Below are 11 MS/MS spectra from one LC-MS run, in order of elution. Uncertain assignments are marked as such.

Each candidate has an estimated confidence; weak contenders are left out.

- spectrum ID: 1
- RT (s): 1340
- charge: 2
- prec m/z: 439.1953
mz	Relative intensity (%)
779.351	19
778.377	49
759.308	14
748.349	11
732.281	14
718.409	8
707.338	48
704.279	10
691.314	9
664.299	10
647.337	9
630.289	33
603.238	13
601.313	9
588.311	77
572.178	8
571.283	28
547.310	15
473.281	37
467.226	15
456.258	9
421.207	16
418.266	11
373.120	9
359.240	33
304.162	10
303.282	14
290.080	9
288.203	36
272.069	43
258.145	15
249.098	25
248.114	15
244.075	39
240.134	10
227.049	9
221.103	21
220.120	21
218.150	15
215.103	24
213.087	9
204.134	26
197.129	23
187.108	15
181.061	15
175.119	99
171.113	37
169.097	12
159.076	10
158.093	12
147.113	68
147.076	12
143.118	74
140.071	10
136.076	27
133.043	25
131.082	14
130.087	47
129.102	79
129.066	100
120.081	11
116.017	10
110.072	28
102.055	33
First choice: EC(cam)DNALR
Estimated probability: 99%
Chemical formula: C33H56N12O14S; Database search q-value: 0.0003; Residues whose order the peaks leave open: E1-C2
Fragment assignments:
- y1 +R, 175.12
- y2 +L, 288.20
- y3 +A, 359.24
- y4 +N, 473.28
- y5 +D, 588.31
- b2 +EC(cam), 290.08
- y1-NH3, 158.09
- y4-NH3, 456.26
- y5-NH3, 571.28
- b2-H2O, 272.07
- b5-H2O, 572.18
- a1, 102.06
- imm C(cam), 133.04

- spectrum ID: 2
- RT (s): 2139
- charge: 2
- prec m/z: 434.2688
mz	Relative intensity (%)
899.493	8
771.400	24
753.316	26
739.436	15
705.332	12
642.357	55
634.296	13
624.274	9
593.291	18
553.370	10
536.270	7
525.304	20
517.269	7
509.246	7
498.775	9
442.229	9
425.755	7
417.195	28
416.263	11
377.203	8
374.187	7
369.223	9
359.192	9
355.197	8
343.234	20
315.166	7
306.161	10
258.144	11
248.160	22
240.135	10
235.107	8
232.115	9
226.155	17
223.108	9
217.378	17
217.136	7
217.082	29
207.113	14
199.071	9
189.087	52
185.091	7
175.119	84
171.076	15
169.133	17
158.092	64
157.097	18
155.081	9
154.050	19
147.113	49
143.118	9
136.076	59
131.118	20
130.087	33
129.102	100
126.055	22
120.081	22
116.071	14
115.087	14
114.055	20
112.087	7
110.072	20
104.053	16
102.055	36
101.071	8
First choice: KGEPLPVK
Estimated probability: 90%
Chemical formula: C40H70N10O11; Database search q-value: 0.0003; Protein's organism: Homo sapiens; Residues whose order the peaks leave open: G2-E3, P4-L5, P6-V7
Fragment assignments:
- y1 +K, 147.11
- y3 +PV, 343.23
- y5 +PL, 553.37
- y7 +GE, 739.44
- b3 +KGE, 315.17
- b5 +PL, 525.30
- y1-H2O, 129.10
- y1-NH3, 130.09
- prec-NH3^2, 425.76
- imm E, 102.06
Likely also present: SESPKEPEQLR (3+), giving y1 175.12, b2 217.08, y3 416.26, y5 642.36, y6 771.40, y7 899.49

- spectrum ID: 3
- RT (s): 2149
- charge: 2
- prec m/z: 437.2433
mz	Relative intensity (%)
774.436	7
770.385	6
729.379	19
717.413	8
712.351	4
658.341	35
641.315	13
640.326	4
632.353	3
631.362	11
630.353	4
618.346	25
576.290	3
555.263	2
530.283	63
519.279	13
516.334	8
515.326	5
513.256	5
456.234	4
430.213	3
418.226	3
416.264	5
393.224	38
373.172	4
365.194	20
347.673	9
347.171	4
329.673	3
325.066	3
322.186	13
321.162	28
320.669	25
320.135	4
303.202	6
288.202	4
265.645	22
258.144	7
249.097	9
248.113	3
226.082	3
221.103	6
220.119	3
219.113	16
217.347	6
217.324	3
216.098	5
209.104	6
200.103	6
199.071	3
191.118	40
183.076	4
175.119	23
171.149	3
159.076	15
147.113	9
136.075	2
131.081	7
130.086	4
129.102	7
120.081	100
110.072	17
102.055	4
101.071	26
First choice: TAADVIQR
Estimated probability: 80%
Fragment assignments:
- y1 +R, 175.12
- y3 +IQ, 416.26
- y4 +V, 515.33
- y5 +D, 630.35
- imm Q, 101.07

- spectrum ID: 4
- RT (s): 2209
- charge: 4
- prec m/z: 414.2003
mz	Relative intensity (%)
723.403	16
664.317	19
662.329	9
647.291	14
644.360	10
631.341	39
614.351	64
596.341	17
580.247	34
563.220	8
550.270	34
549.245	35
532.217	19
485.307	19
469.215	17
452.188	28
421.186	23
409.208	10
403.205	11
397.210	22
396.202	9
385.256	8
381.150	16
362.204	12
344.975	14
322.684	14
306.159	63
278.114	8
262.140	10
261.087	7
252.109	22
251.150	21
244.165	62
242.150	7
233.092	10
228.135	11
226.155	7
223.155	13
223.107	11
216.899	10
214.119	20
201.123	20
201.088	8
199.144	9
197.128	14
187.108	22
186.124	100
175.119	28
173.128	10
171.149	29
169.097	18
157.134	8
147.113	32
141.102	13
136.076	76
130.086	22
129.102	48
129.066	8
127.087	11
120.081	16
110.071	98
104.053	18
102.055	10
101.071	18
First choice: HLQTMHGTTTHFDK
Estimated probability: 90%
Chemical formula: C71H108N22O22S; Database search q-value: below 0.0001; Protein's organism: Homo sapiens; Residues whose order the peaks leave open: H1-L2, Q3-H11
Fragment assignments:
- y1 +K, 147.11
- y2 +D, 262.14
- y3 +F, 409.21
- b2 +HL, 251.15
- y1-H2O, 129.10
- y1-NH3, 130.09
- a2, 223.16
- imm Q, 101.07
- imm M, 104.05
- imm H, 110.07
- imm F, 120.08

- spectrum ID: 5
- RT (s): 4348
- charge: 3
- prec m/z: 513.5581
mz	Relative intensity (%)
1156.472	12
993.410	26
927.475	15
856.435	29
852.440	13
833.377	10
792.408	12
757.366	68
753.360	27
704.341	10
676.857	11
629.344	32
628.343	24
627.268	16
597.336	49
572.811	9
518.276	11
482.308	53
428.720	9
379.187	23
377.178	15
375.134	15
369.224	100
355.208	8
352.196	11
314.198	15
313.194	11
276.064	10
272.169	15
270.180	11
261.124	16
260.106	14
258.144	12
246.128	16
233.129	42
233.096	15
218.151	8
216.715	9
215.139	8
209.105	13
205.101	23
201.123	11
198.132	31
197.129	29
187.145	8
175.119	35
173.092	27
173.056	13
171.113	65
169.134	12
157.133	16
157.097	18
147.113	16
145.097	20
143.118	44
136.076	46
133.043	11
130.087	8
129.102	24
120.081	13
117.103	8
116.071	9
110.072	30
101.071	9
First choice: DGLPYC(cam)EADYHAK
Estimated probability: 99%
Chemical formula: C67H95N17O23S; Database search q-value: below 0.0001; Protein's organism: Homo sapiens; Residues whose order the peaks leave open: D1-G2, A8-D9
Fragment assignments:
- y1 +K, 147.11
- y2 +A, 218.15
- y3 +H, 355.21
- y4 +Y, 518.28
- y6 +AD, 704.34
- y7 +E, 833.38
- y8 +C(cam), 993.41
- y9 +Y, 1156.47
- y10^2 +P, 627.27
- b2 +DG, 173.06
- y1-H2O, 129.10
- y1-NH3, 130.09
- y2-NH3, 201.12
- a3, 258.14
- imm H, 110.07
- imm C(cam), 133.04
- imm Y, 136.08

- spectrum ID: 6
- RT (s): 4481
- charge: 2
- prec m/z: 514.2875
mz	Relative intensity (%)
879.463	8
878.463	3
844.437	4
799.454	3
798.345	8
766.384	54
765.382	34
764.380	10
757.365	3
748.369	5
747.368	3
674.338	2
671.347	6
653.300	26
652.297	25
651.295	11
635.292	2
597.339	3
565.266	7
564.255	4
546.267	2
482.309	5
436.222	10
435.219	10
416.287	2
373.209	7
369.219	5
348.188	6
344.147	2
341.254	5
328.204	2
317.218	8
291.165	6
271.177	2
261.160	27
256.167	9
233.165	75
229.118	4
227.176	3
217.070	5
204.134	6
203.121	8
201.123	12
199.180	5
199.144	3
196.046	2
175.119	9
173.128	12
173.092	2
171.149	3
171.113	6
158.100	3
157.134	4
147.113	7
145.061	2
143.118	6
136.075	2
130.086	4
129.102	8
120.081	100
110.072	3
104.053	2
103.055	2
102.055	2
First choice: VEDVVLPEK
Estimated probability: 90%
Chemical formula: C46H78N10O16; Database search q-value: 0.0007; Protein's organism: Homo sapiens; Residues whose order the peaks leave open: V1-E2, V4-L6, P7-E8
Fragment assignments:
- y1 +K, 147.11
- y3 +PE, 373.21
- y7, 799.45
- b2 +VE, 229.12
- b3 +D, 344.15
- y1-H2O, 129.10
- y1-NH3, 130.09
- a2, 201.12
- imm E, 102.06
Likely also present: FLLSESGSGK (2+), giving y2 204.13, b2 261.16, y3 291.17, y4 348.19, y5 435.22, y7 651.30, y8 764.38

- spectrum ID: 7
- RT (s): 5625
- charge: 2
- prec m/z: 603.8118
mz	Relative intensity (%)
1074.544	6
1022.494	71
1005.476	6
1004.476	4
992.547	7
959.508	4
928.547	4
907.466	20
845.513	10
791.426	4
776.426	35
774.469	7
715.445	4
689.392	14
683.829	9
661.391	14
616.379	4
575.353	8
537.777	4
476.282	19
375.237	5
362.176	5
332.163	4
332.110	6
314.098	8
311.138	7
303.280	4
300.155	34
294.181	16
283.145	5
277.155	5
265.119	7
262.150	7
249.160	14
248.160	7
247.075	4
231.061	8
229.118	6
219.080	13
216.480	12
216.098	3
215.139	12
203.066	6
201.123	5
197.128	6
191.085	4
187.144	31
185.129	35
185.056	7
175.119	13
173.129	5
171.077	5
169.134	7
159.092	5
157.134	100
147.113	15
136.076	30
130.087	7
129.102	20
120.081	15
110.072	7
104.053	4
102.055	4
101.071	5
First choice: AIDMSNVTLSR
Estimated probability: 99%
Chemical formula: C49H87N15O18S; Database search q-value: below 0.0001; Protein's organism: Homo sapiens; Residues whose order the peaks leave open: A1-I2
Fragment assignments:
- y1 +R, 175.12
- y2 +S, 262.15
- y3 +L, 375.24
- y4 +T, 476.28
- y5 +V, 575.35
- y6 +N, 689.39
- y7 +S, 776.43
- y8 +M, 907.47
- y9 +D, 1022.49
- b2 +AI, 185.13
- b3 +D, 300.16
- y9-H2O, 1004.48
- y9-NH3, 1005.48
- a2, 157.13
- internal VT-CO, 173.13
- internal MS-CO, 191.09
- internal VT, 201.12
- internal MS, 219.08
- internal ID, 229.12
- internal DM, 247.08
- imm M, 104.05
Likely also present: TLM(ox)ALGSVAVTK (2+), giving y1 147.11, b2 215.14, y2 248.16, b3 362.18, y7 661.39, y8 774.47, y9 845.51, y10 992.55

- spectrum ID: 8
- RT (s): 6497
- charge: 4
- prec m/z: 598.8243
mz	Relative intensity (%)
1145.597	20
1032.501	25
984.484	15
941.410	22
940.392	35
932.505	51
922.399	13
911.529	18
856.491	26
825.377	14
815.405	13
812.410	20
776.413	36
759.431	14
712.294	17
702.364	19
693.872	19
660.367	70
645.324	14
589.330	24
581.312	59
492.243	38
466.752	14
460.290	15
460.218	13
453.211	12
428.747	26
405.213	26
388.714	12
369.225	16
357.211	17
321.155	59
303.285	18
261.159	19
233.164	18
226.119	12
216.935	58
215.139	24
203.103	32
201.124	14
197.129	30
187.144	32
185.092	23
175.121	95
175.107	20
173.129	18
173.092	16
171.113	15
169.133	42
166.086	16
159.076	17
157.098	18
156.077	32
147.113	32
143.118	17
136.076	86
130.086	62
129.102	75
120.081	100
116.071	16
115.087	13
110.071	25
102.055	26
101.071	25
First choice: TTLTGLRPGTEYGIGVSAVKEDK
Estimated probability: 60%
Fragment assignments:
- y1 +K, 147.11
- y7, 776.41
- y7^2, 388.71
- y9 +GV, 932.51
- y9^2, 466.75
- b2 +TT, 203.10
- y1-H2O, 129.10
- y1-NH3, 130.09
- b2-H2O, 185.09
- a2, 175.11
- imm E, 102.06
- imm Y, 136.08

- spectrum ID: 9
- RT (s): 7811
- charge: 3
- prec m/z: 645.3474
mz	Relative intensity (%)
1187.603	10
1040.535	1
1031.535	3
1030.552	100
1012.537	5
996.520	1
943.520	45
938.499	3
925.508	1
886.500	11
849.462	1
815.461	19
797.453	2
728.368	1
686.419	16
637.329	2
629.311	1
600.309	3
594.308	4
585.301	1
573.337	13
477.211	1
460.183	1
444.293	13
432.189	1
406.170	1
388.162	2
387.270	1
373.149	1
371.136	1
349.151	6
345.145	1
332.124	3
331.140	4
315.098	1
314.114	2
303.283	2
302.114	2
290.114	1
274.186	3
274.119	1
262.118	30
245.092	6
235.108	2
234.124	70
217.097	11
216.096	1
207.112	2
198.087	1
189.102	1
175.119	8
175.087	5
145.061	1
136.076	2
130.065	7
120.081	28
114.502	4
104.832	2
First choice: HQTLQGLAFPLQPEAQR
Estimated probability: 90%
Chemical formula: C86H136N26O25; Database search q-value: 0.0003; Protein's organism: Homo sapiens; Residues whose order the peaks leave open: H1-A8, P10-L11, P13-Q16
Fragment assignments:
- y1 +R, 175.12
- y5, 600.31
- y6 +Q, 728.37
- y8 +PL, 938.50
- b8, 849.46
- b9 +F, 996.52
- b3-H2O^2, 175.09
- imm F, 120.08
Likely also present: NFSGAELEGLVR (2+), giving b2 262.12, y2 274.19, b3 349.15, y3 387.27, b4 406.17, y4 444.29, b5 477.21, y5 573.34, y6 686.42, y7 815.46, y8 886.50, y9 943.52, y10 1030.55

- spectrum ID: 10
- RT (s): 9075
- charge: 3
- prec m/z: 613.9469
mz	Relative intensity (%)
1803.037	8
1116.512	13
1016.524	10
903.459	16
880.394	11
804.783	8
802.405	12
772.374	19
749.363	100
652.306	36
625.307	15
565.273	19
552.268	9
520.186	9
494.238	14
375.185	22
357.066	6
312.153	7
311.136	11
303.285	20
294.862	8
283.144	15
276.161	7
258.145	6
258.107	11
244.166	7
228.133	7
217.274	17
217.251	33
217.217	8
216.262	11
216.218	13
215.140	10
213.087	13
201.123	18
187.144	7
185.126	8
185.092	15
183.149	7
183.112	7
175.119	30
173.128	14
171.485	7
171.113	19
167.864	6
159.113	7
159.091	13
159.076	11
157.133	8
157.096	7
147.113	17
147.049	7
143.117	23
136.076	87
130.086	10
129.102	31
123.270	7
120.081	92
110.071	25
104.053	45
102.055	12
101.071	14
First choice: YFLQGMGYMPSASMTR
Estimated probability: 99%
Chemical formula: C81H122N20O23S3; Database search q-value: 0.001; Residues whose order the peaks leave open: Y1-F2, L3-Y8, S13-M14
Fragment assignments:
- y1 +R, 175.12
- y2 +T, 276.16
- y4 +SM, 494.24
- y5 +A, 565.27
- y5^2, 283.14
- y6 +S, 652.31
- y7 +P, 749.36
- y7^2, 375.19
- y8 +M, 880.39
- b2 +YF, 311.14
- internal PS-CO, 157.10
- internal SA, 159.08
- internal PS, 185.09
- imm Q, 101.07
- imm M, 104.05
- imm F, 120.08
- imm Y, 136.08

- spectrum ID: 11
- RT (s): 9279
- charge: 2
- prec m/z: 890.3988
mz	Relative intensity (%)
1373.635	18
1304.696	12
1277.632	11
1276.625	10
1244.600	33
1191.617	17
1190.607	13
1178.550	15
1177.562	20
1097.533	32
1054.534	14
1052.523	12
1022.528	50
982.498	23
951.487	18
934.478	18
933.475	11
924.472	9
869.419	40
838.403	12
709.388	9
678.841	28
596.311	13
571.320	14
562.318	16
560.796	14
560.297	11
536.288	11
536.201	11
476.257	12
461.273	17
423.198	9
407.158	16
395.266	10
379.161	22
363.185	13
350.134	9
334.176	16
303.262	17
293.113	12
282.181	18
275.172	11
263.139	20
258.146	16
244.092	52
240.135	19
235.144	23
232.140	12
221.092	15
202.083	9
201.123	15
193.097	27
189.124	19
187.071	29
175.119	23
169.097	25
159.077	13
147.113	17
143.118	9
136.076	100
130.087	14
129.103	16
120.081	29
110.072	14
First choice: DAGYEFDIC(cam)FTSVQK
Estimated probability: 99%
Chemical formula: C79H114N18O27S; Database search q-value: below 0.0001; Protein's organism: Homo sapiens; Residues whose order the peaks leave open: D1-A2, S12-V13
Fragment assignments:
- y1 +K, 147.11
- y2 +Q, 275.17
- y4 +SV, 461.27
- y5 +T, 562.32
- y6 +F, 709.39
- y7 +C(cam), 869.42
- y8 +I, 982.50
- y9 +D, 1097.53
- y10 +F, 1244.60
- y11 +E, 1373.64
- b2 +DA, 187.07
- b3 +G, 244.09
- b4 +Y, 407.16
- b5 +E, 536.20
- y1-H2O, 129.10
- y1-NH3, 130.09
- y2-NH3, 258.15
- a2, 159.08
- a4, 379.16
- internal GY-CO, 193.10
- internal GY, 221.09
- internal YE, 293.11
- internal GYE, 350.13
- imm F, 120.08
- imm Y, 136.08

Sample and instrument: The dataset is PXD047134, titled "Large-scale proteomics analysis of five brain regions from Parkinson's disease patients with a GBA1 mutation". Species of origin: Homo sapiens. Sample details: material: brain tissue; clinical group: control. Proteolysis: trypsin. Spectra from Q Exactive HF, fragmentation method HCD.